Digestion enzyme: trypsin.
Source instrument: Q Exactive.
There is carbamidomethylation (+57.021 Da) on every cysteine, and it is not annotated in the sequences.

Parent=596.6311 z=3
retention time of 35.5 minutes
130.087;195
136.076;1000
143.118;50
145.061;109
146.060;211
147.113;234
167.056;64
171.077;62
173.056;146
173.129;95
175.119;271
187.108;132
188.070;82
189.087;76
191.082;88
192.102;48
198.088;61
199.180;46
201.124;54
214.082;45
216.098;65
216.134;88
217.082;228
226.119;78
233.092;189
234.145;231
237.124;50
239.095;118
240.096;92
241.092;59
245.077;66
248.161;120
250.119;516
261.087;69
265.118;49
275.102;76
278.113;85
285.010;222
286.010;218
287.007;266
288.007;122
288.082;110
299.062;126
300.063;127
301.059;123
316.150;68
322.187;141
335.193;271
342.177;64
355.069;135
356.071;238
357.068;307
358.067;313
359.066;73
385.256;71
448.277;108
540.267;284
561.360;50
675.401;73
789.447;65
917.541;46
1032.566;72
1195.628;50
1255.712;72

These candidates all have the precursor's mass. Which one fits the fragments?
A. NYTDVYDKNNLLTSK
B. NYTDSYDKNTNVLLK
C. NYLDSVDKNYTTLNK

A

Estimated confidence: almost certain
Peaks accounted for:
| m/z | ion |
|---|---|
| 136.076 | imm(Y) |
| 250.119 | a2 |
| 335.193 | y3 |
| 147.113 | y1 |
| 234.145 | y2 |
| 130.087 | y1-NH3 |
| 448.277 | y4 |
| 216.134 | y2-H2O |
| 278.113 | b2 |
| 675.401 | y6 |
| 1032.566 | y9 |
| 261.087 | b2-NH3 |
| 316.150 | internal TDV |
| 789.447 | y7 |
| 342.177 | internal NNL |
| 1195.628 | y10 |
| 561.360 | y5 |
| 917.541 | y8 |